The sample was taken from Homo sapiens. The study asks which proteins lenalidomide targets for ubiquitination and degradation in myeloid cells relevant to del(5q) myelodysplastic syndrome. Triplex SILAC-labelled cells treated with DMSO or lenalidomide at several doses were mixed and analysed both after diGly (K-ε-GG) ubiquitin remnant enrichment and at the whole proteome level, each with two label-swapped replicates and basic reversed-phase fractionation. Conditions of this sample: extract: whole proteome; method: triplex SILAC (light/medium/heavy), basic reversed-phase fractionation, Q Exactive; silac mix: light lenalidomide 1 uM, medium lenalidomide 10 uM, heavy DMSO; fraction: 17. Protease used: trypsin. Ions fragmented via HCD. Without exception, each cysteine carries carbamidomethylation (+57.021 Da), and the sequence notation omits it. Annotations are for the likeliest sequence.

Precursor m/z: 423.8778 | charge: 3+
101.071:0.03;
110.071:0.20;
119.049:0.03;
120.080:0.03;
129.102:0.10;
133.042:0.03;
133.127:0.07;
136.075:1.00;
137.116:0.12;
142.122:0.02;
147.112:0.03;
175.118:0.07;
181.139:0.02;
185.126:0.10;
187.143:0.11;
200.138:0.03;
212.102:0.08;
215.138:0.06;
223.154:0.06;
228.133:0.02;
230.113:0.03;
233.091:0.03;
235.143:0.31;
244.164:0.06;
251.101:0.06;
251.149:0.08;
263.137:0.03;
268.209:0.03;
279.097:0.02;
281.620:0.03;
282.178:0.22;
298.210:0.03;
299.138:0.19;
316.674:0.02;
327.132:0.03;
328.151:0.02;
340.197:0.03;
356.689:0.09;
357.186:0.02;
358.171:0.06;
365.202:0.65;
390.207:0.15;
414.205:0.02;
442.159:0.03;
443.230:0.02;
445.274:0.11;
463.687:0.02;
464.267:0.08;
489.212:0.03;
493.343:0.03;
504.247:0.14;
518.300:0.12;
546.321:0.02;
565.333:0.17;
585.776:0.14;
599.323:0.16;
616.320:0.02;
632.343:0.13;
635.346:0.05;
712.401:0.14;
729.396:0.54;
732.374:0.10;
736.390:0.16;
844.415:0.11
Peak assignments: Q immonium 101.071, Y immonium 136.075, y1+ 175.118, PN internal 212.102, a2+ 235.143, YD-CO internal 251.101, b2+ 263.137, YD internal 279.097, YY-CO internal 299.138, y5++ 316.674, YY internal 327.132, PNK internal 340.197, y6-NH3++ 356.689, y6++ 365.202, y3+ 390.207, y7-NH3++ 414.205, YYD internal 442.159, y8++ 504.247, y4+ 518.300, y9++ 585.776, y5+ 632.343, y6+ 729.396, y7+ 844.415
Peptide call: VYYDPNKSQR, high
Chemical formula: C56H84N16O18
Theoretical neutral mass: 1268.6149 Da
Mass error: -2.7 ppm
Intensity explained: 59%
Cleavages seen: 8 of 9
Species: Homo sapiens
Neutral mass: 1268.612 Da
Residues whose order the peaks leave open: S8-Q9